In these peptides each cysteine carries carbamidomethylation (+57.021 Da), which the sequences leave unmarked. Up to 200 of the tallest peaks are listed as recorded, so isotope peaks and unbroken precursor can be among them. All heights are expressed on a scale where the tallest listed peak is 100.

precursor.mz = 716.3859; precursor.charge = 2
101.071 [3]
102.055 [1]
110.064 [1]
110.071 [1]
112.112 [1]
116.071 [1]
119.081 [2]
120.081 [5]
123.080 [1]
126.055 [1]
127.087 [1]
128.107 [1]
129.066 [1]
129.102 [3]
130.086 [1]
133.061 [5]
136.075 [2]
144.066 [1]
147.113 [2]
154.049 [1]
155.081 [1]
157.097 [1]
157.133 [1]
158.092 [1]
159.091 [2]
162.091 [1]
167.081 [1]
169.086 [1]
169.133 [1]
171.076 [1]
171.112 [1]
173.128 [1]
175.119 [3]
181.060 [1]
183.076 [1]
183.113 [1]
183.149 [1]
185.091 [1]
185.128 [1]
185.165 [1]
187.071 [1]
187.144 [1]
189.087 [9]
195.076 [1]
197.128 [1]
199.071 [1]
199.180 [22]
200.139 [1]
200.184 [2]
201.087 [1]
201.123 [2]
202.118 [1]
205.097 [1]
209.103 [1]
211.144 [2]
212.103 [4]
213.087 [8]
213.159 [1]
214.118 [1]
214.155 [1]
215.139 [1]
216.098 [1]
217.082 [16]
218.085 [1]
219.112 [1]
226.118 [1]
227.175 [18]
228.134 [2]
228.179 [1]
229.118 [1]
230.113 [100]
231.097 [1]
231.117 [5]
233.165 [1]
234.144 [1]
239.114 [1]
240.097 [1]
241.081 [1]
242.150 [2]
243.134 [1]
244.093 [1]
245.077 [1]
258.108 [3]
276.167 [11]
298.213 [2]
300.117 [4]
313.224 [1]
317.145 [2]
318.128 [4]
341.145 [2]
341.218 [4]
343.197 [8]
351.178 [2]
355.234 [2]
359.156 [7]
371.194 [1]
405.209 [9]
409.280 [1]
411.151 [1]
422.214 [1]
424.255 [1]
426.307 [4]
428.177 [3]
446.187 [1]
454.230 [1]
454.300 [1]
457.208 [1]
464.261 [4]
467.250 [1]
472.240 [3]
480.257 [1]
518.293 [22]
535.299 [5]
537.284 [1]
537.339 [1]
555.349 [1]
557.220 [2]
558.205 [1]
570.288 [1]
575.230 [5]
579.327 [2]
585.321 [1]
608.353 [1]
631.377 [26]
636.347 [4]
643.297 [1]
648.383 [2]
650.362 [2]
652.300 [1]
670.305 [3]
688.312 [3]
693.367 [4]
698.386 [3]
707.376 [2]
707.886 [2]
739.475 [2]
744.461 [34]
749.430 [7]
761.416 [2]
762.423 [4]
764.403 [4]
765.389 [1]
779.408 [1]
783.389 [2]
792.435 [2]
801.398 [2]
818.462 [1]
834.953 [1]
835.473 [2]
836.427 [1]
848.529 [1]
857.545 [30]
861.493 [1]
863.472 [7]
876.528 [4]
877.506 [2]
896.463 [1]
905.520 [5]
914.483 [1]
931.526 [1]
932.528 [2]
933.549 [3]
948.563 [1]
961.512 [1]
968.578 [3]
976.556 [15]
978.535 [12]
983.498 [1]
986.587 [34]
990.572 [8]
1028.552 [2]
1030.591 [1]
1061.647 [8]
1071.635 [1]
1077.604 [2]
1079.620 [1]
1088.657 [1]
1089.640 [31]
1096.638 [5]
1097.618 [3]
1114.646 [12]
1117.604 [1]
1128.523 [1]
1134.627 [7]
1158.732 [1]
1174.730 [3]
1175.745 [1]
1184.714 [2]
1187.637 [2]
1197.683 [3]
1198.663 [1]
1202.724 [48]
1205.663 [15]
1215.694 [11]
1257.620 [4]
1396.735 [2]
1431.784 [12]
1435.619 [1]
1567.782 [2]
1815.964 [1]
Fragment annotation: 175.119 y1, 276.167 y2, 405.209 y3, 518.293 y4, 631.377 y5, 744.461 y6, 857.545 y7, 986.587 y8, 1114.646 y9, 1215.694 y10, 608.353 y10^2, 217.082 b2, 318.128 b3, 446.187 b4, 575.230 b5, 688.312 b6, 801.398 b7, 914.483 b8, 158.092 y1-NH3, 968.578 y8-H2O, 1096.638 y9-H2O, 1097.618 y9-NH3, 1197.683 y10-H2O, 1198.663 y10-NH3, 199.071 b2-H2O, 300.117 b3-H2O, 428.177 b4-H2O, 557.220 b5-H2O, 558.205 b5-NH3, 670.305 b6-H2O, 783.389 b7-H2O, 189.087 a2, 707.376 prec-H2O^2, 341.145 internal ETQ-H2O, 359.156 internal ETQ, 371.194 internal QEL, 472.240 internal TQEL, 101.071 imm. Q, 102.055 imm. E, 218.085 b2 M+1
Call: SETQELLILETR (confidence 99%)
Modified residues: none | Molecular formula: C61H106N16O23 | Share of listed intensity explained: 35% | Bond coverage: 10 of 11 | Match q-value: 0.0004 | Neutral mass: 1430.757 Da | Residues whose order the peaks leave open: S1-E2

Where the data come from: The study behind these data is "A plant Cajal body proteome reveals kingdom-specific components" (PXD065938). Taxonomy: Nicotiana benthamiana. The sample: material: leaf nuclear fractions and isolated Cajal bodies; extract: fluorescence-activated sorted nuclei and particles, crosslink reversed; method: label-free, Orbitrap Exploris 480, top20 HCD; pooled peak list. Proteolytic enzyme: trypsin. Where isotope peaks gave a fragment's charge, it was converted to its singly charged m/z.